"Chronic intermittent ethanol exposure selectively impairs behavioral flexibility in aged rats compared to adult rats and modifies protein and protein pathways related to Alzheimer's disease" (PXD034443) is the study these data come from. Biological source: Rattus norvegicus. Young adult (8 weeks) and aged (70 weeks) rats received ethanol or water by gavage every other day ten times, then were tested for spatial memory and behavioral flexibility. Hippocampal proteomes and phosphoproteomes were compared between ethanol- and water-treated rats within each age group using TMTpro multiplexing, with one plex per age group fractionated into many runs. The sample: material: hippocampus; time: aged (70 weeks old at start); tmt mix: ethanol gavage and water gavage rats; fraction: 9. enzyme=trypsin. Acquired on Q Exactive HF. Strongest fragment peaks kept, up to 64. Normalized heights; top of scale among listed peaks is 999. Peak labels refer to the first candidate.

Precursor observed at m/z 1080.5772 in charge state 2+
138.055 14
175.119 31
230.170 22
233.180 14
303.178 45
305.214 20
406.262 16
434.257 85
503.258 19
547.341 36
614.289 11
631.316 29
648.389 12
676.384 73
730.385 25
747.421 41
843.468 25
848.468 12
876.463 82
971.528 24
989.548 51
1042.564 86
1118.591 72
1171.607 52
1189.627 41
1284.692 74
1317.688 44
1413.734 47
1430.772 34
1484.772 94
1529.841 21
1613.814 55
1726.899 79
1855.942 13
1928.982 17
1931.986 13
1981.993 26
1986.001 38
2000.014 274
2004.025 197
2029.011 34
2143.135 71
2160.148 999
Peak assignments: 175.12: y1 +R, 303.18: y2 +Q, 503.26: y4 +AE, 631.32: y5 +Q, 730.39: y6 +V, 843.47: y7 +L, 971.53: y8 +Q, 1042.56: y9 +A, 1171.61: y10 +E, 1284.69: y11 +L, 1413.73: y12 +E, 1484.77: y13 +A, 1613.81: y14 +E, 1726.90: y15 +L, 434.26: b1 +(tmtpro)-E, 547.34: b2 +L, 676.38: b3 +E, 747.42: b4 +A, 876.46: b5 +E, 989.55: b6 +L, 1118.59: b7 +E, 1189.63: b8 +A, 1317.69: b9 +Q, 1430.77: b10 +L, 1529.84: b11 +V, 614.29: y5-NH3, 406.26: a1, 648.39: a3, 848.47: a5, 2160.15: prec, 305.21: cleaved tag
Leading candidate: (tmtpro)-ELEAELEAQLVQAEQR 0.99
Modifications: a TMTpro tag on the N-terminus
Elemental formula: C86[13C]7H155N23[15N]2O33
Monoisotopic mass: 2159.1395 Da
Precursor mass error: +0.2 ppm
Intensity explained: 76%
Bond coverage: 14 of 15
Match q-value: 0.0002
Protein: Nuclear distribution protein nudE-like 1 (Ndel1, Q78PB6)
Location: 46-61
Neutral mass: 2159.140 Da